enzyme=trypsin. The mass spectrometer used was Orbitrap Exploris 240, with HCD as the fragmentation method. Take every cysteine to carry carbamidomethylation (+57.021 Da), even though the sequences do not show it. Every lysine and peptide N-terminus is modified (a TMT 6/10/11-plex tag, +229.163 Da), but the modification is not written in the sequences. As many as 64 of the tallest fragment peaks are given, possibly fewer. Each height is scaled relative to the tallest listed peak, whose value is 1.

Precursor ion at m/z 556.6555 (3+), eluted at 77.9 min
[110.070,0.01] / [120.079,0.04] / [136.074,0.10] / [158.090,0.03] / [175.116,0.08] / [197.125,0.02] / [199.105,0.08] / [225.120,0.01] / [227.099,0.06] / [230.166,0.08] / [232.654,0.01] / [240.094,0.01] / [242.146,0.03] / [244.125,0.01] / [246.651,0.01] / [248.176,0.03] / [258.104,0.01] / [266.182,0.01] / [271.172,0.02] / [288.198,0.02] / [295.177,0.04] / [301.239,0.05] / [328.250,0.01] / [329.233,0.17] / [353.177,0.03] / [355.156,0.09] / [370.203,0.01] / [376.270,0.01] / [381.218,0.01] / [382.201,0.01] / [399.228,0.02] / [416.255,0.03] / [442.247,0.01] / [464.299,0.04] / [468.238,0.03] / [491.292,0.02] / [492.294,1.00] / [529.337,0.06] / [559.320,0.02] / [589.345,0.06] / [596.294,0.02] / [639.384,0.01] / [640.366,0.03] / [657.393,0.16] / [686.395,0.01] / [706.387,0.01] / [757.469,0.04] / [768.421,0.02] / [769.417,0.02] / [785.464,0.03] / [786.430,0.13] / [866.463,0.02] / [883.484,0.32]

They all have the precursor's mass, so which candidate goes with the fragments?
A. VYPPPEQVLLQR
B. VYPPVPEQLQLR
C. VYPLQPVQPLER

B fits best.

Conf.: 99%
Fragment assignments:
m/z 175.12: y1 +R
m/z 288.20: y2 +L
m/z 416.26: y3 +Q
m/z 529.34: y4 +L
m/z 657.39: y5 +Q
m/z 786.43: y6 +E
m/z 883.48: y7 +P
m/z 442.25: y7++
m/z 329.23: b1 +V
m/z 492.29: b2 +Y
m/z 589.35: b3 +P
m/z 686.40: b4 +P
m/z 785.46: b5 +V
m/z 158.09: y1-NH3
m/z 271.17: y2-NH3
m/z 399.23: y3-NH3
m/z 640.37: y5-NH3
m/z 768.42: y6-H2O
m/z 866.46: y7-NH3
m/z 301.24: a1
m/z 464.30: a2
m/z 757.47: a5
m/z 197.13: internal PV
m/z 199.11: internal PE-CO
m/z 227.10: internal PE
m/z 240.09: internal EQ-H2O
m/z 242.15: internal QL
m/z 258.10: internal EQ
m/z 355.16: internal PEQ
m/z 370.20: internal QLQ
m/z 468.24: internal PEQL
m/z 596.29: internal PEQLQ
m/z 136.07: immonium Y
m/z 230.17: whole tag